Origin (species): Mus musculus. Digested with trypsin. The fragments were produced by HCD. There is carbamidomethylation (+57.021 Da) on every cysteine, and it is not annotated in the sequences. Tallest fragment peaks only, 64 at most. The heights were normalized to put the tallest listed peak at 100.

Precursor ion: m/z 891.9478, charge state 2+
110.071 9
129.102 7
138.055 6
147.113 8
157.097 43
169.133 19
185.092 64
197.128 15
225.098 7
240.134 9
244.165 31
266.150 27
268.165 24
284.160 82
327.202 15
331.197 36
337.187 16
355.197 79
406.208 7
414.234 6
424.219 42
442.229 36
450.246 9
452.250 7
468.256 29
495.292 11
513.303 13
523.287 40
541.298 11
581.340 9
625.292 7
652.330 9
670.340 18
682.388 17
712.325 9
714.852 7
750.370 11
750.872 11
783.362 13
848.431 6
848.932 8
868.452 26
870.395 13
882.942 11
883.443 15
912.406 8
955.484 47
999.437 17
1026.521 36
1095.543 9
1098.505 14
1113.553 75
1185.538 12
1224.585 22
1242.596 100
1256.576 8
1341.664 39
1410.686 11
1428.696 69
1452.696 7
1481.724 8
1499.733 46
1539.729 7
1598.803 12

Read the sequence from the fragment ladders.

With a charge of 2+, the precursor at m/z 891.9478 amounts to 1781.881 Da as a neutral molecule.

y ladder (C-terminus first), start = water + proton (19.018):
y1 147.113: +128.095 = K
y2 244.165: +97.052 = P
y3 331.197: +87.032 = S
y4 468.256: +137.059 = H
y5 581.340: +113.084 = L/I
y6 682.388: +101.048 = T
y ion 868.452: +186.064 = a gap (could be W, or A + D, or E + G, in either order)
y ion 955.484: +87.032 = S
y ion 1026.521: +71.037 = A
y ion 1113.553: +87.032 = S
y ion 1242.596: +129.043 = E
y ion 1341.664: +99.068 = V
y ion 1428.696: +87.032 = S
y ion 1499.733: +71.037 = A
y ion 1598.803: +99.070 = V
Intact peptide (MH+) less the final y ion: 184.09 = a gap (could be P + S, in either order)

b ions in order from the N-terminus, measured from a proton (1.007):
b2 185.092: +184.085 = a gap (could be P + S, in either order)
b3 284.160: +99.068 = V
b4 355.197: +71.037 = A
b5 442.229: +87.032 = S
b6 541.298: +99.069 = V
b7 670.340: +129.042 = E
b ion 1452.696: +782.356 = residues left unassigned
b ion 1539.729: +87.033 = S
Subtract the last b ion from the whole peptide (MH+, less water): 225.15 = a gap (could be K + P, in either order)

Combined: [gap 184.085]VASVESAS[gap 186.064]TLHSPK. These steps give only the mass of each gap. Any L could be I.

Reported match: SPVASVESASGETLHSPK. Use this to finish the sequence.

SP accounts for the 184.085 gap (calc. 184.085).
GE accounts for the 186.064 gap (calc. 186.064).
Whole peptide: calculated 1781.880 Da, measured 1781.881.

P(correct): 0.99
Assigned peaks:
110.071 → imm(H)
129.102 → y1-H2O
147.113 → y1
157.097 → a2
169.133 → int PV-CO
185.092 → b2
197.128 → int PV
225.098 → int HS
244.165 → y2
266.150 → b3-H2O
268.165 → int PVA
284.160 → b3
327.202 → a4
331.197 → y3
337.187 → b4-H2O
355.197 → b4
414.234 → a5
424.219 → b5-H2O
442.229 → b5
450.246 → y4-H2O
468.256 → y4
513.303 → a6
523.287 → b6-H2O
541.298 → b6
581.340 → y5
652.330 → b7-H2O
670.340 → b7
682.388 → y6
714.852 → y14++
750.370 → y15++
750.872 → y15++ isotope
848.431 → y17++
848.932 → y17++ isotope
868.452 → y8
882.942 → precursor-H2O++
883.443 → precursor-H2O++ isotope
955.484 → y9
1026.521 → y10
1095.543 → y11-H2O
1113.553 → y11
1224.585 → y12-H2O
1242.596 → y12
1341.664 → y13
1410.686 → y14-H2O
1428.696 → y14
1452.696 → b15
1481.724 → y15-H2O
1499.733 → y15
1539.729 → b16
1598.803 → y16